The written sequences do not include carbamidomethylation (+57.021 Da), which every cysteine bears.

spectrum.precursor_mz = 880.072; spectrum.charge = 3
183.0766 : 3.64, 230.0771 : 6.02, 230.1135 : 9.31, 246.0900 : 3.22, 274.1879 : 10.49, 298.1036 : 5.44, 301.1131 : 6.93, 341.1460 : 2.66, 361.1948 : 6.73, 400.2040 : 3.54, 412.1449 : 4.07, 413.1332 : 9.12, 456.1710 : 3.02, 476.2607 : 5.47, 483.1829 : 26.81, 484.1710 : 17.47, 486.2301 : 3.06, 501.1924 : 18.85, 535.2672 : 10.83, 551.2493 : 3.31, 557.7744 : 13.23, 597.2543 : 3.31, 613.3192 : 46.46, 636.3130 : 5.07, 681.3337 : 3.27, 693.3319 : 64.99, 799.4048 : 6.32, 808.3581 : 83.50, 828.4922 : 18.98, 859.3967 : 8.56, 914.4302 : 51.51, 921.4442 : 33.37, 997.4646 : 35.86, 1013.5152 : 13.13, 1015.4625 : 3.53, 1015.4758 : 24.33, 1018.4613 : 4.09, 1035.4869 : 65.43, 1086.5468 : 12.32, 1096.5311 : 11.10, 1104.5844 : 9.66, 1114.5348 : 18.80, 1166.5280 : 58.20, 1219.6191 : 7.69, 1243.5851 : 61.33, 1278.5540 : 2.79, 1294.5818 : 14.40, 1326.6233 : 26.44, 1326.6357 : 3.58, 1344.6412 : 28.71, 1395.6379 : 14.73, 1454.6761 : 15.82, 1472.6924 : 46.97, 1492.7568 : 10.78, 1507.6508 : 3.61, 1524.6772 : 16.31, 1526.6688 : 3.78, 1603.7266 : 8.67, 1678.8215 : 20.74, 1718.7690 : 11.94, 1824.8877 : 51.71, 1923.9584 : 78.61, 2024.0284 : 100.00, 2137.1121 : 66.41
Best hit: YRGVHWDTVETQMNIDGTSSWR, 99%
Mods: none
Intensity explained: 61%
Residues the ladder does not order: Y1-V4, W21-R22
Ion assignments: 230.1135 is internal TQ | 246.0900 is internal MN | 361.1948 is y2+ | 400.2040 is b6++ | 476.2607 is b4+ | 535.2672 is y4+ | 557.7744 is b9++ | 613.3192 is b5+ | 636.3130 is y5+ | 693.3319 is y6+ | 799.4048 is b6+ | 808.3581 is y7+ | 859.3967 is b14++ | 914.4302 is b7+ | 921.4442 is y8+ | 997.4646 is b8-H2O+ | 1015.4758 is b8+ | 1018.4613 is y9-NH3+ | 1035.4869 is y9+ | 1086.5468 is a9+ | 1096.5311 is b9-H2O+ | 1114.5348 is b9+ | 1166.5280 is y10+ | 1243.5851 is b10+ | 1294.5818 is y11+ | 1326.6233 is b11-H2O+ | 1344.6412 is b11+ | 1395.6379 is y12+ | 1454.6761 is b12-H2O+ | 1472.6924 is b12+ | 1507.6508 is y13-NH3+ | 1524.6772 is y13+ | 1603.7266 is b13+

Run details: Source species: Nitrososphaera viennensis EN76. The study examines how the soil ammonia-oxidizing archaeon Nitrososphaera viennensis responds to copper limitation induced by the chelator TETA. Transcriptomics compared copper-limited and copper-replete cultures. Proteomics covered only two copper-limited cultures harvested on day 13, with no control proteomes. The sample: strain: EN76; material: cells; treatment: copper limitation (TETA chelator); time: 13 days; extract: TRIzol protein extract. Digestion protease: trypsin. Instrument used: Q Exactive Plus. Note that fragments of known charge are reported as if singly charged.